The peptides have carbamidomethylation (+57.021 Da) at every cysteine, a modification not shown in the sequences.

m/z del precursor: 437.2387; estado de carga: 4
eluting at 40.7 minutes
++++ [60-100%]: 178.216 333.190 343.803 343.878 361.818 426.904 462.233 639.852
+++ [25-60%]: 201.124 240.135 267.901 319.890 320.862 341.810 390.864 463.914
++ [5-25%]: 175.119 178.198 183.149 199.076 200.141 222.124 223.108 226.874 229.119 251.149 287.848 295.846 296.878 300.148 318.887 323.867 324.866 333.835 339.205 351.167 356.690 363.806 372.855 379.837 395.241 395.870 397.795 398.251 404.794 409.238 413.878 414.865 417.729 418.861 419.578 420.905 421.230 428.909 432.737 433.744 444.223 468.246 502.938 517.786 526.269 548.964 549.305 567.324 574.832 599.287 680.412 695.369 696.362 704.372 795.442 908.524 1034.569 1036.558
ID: [-17.0265]-QKVEPLRAELHEGTR (secure)
Modified residues: cyclisation to pyroglutamate on the N-terminus
Formula: C75H124N24O24
Calculated monoisotopic mass: 1744.9220 Da
Precursor mass error: +2.1 ppm
Matched intensity: 40%
Bonds covered: 8 of 14
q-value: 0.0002
Protein: Apolipoprotein A-I (APOA1, F7FQM7)
Residues: 141-155
Species: Macaca mulatta
Residues whose order the peaks leave open: Q1-K2, P5-E9, G13-T14
Fragment assignments: 639.85 y11++, 462.23 y4, 426.90 y11+++, 333.19 y3, 240.14 b2, 339.21 b3, 175.12 y1, 704.37 y12++, 300.15 y5++, 680.41 internal PLRAEL, 567.32 internal PLRAE, 1034.57 b9, 517.79 b9++, 502.94 y13+++, 468.25 b4, 599.29 y5, 432.74 parent-H2O++++, 356.69 y6++, 409.24 b7-NH3++, 222.12 b2-H2O, 223.11 b2-NH3, 428.91 b11+++, 526.27 y9-NH3++, 444.22 y4-H2O, 695.37 y12-H2O++

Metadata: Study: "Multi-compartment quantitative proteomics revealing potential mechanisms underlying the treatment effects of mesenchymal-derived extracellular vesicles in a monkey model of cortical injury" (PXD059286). In terms of species, the sample is from Macaca mulatta. Recorded for this sample: material: depleted plasma; health: cortical injury of primary motor cortex; time: 14 days after injury (before second infusion). Enzymatic digestion was performed using trypsin. Instrument: Orbitrap Fusion Lumos (fragmentation by HCD).